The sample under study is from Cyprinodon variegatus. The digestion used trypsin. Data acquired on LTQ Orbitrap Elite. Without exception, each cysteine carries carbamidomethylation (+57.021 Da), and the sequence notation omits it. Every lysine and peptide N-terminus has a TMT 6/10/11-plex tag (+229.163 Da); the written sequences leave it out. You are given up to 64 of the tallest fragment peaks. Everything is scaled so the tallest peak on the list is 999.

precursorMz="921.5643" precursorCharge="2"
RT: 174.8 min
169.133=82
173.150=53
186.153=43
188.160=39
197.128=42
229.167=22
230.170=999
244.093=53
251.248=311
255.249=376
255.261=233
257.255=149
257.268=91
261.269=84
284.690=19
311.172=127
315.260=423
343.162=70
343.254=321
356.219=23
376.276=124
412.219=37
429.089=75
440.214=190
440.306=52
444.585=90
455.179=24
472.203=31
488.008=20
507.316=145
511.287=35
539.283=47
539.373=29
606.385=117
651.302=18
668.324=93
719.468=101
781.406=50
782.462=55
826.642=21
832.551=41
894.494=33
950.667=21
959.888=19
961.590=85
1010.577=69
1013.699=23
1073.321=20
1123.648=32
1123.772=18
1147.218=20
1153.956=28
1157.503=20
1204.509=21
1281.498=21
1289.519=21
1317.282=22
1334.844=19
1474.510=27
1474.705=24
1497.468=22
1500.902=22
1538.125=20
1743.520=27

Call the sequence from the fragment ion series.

Taking the precursor at m/z 921.5643 with its charge of 2+, we get a neutral mass of 1841.114 Da.

y ions: C-terminus first, starting mass water plus a proton (19.018):
y1 376.276: +357.258 = K(+229.16)
y2 507.316: +131.040 = M
y3 606.385: +99.069 = V
y4 719.468: +113.083 = L/I
y5 832.551: +113.083 = L/I
y6 961.590: +129.039 = E
Subtract the last y ion from the whole peptide (MH+): 880.53 = a stretch of undetermined residues

b ions: N-terminus first, starting mass one proton (1.007):
b1 343.254: +342.247 = L/I with the terminal +229.16
b2 440.306: +97.052 = P
b3 539.373: +99.067 = V
b5 782.462: +243.089 = tentatively D + Q, or E + N, or G + W, order unknown
b7 1010.577: +228.115 = tentatively D + L/I, or E + V, order unknown
b8 1123.648: +113.071 = L/I

Across the two ladders, b 782.462 to the complement of y 961.590: 99.08 = V

These singly charged ions give only part of the sequence: LPV[gap 243.089]VELLVMK. L stands for leucine or isoleucine, which have the same mass.

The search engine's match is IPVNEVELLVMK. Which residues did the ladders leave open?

243.089: NE, 243.086 by calculation
Whole peptide: calculated 1841.110 Da, measured 1841.114.

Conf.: very strong
Peak annotations: 230.170 cleaved tag | 311.172 internal-PVN | 315.260 a1 | 343.162 internal-VNE | 343.254 b1 | 356.219 internal-ELL | 376.276 y1 | 440.214 internal-PVNE | 440.306 b2 | 472.203 internal-NEVE | 507.316 y2 | 539.283 internal-PVNEV | 539.373 b3 | 606.385 y3 | 668.324 internal-PVNEVE | 719.468 y4 | 782.462 b5 | 832.551 y5 | 961.590 y6 | 1010.577 b7 | 1123.648 b8